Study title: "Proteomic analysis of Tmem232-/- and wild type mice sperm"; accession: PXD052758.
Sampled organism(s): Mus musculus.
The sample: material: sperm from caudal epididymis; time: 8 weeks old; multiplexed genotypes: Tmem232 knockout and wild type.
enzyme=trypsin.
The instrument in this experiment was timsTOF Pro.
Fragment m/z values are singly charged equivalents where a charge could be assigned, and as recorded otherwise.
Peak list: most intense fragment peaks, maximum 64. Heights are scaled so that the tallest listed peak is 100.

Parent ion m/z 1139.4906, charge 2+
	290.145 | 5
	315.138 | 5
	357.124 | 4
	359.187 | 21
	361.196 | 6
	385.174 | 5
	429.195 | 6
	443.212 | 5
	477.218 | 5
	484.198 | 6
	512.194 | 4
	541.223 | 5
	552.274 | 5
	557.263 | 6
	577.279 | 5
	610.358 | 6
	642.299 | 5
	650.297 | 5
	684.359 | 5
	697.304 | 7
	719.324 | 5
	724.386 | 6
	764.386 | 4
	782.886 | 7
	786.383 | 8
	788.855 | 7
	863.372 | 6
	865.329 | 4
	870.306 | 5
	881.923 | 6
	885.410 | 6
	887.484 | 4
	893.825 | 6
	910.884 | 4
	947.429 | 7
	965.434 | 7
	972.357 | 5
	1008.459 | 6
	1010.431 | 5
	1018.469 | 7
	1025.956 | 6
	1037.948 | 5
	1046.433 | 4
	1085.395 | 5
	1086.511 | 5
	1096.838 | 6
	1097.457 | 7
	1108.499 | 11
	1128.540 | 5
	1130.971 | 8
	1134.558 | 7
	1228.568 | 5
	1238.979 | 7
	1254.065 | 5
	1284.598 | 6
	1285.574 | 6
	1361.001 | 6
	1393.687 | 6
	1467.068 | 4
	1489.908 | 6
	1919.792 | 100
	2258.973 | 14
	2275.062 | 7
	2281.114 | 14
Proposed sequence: not identified
Precursor neutral mass: 2276.967 Da